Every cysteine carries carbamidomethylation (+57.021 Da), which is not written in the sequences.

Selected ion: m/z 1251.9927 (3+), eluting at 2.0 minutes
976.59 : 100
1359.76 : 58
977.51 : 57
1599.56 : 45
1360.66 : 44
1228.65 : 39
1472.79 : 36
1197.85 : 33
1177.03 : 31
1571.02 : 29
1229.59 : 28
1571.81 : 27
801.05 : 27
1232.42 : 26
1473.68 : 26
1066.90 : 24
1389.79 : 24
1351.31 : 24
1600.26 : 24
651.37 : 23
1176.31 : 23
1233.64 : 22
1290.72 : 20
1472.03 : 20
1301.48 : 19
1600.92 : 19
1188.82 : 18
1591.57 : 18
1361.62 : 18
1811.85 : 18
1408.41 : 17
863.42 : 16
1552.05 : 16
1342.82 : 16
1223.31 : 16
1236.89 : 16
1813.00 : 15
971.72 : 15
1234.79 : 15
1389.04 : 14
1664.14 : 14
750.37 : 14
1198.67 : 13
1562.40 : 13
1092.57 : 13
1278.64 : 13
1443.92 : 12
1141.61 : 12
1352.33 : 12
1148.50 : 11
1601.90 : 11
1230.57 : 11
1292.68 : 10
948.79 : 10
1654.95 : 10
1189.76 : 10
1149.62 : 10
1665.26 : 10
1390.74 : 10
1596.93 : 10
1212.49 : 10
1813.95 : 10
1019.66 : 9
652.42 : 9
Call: LLSLEGPTGALTHGTFTDLLDKLNPGDLLVFNNTR selected as M+1
Conf.: possible, 40%
Alternatives: LLSLEGPTGALTHGTFTDLLDKLN[Deamidated]PGDLLVFNNTR (unlikely, 15%)
The 1 Da shift has two readings: isotope or deamidation.
Observed mass: 3752.956 Da (M+1 peak)
Assigned peaks, taking the likeliest candidate:
ion	m/z
y5	651.37
y5 iso1	652.42
y6	750.37
y14++	801.05
y7	863.42
y17++	971.72
y8	976.59
y8 iso1	977.51
b20++	1019.66
y30+++	1066.90
y10	1148.50
y10 iso1	1149.62
b23-H2O++	1188.82
b23++	1197.85
y22-H2O++	1223.31
y11-NH3	1228.65
y11-NH3 iso1	1229.59
y22++	1232.42
b13	1290.72
y24++	1351.31
y12	1359.76
y12 iso1	1360.66
y27++	1472.03
y13	1472.79
y13 iso1	1473.68
b30++	1552.05
y29++	1571.02
y30++	1599.56
y14	1600.92
y14 iso1	1601.90
y31++	1664.14

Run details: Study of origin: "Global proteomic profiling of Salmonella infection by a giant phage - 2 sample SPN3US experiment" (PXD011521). Digestion was done with trypsin. Instrument = LTQ Orbitrap Velos. Fragment masses are of low resolution, good to about 0.5 m/z.